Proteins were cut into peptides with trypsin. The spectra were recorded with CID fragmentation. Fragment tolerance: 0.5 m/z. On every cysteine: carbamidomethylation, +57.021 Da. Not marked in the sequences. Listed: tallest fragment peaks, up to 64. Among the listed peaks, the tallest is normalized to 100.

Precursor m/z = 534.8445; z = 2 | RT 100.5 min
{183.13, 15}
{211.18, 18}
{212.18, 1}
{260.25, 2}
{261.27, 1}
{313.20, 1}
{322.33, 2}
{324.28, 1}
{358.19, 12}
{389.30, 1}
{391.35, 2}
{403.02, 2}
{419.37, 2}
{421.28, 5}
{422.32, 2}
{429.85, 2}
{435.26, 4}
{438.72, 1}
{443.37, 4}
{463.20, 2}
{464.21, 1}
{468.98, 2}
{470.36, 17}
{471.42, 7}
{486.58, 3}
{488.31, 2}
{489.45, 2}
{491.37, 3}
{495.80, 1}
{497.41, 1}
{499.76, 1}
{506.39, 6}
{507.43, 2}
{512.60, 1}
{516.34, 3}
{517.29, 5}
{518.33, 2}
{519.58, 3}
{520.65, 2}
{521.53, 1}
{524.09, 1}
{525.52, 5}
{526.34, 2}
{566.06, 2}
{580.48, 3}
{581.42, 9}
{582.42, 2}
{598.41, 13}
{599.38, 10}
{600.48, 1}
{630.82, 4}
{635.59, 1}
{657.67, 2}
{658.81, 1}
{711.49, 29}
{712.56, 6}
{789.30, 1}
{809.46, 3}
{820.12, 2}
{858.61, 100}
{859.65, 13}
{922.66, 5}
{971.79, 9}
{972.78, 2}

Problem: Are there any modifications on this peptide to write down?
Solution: None to report.

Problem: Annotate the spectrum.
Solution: 260.25 y2 +LK, 470.36 y4 +PI, 598.41 y5 +Q, 711.49 y6 +L, 858.61 y7 +F, 429.85 y7^2, 971.79 y8 +L, 486.58 y8^2, 211.18 b2 +PL, 358.19 b3 +F, 599.38 b5 +LQ, 809.46 b7 +PI, 922.66 b8 +L, 580.48 y5-H2O, 183.13 a2, 443.37 a4, 581.42 y5-NH3 or b5-H2O, 600.48 b5 M+1, 712.56 y6 M+1, 859.65 y7 M+1, 972.78 y8 M+1

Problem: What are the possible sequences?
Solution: PLFLQPILK (confident, 99%)

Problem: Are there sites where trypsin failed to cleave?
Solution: No site was missed.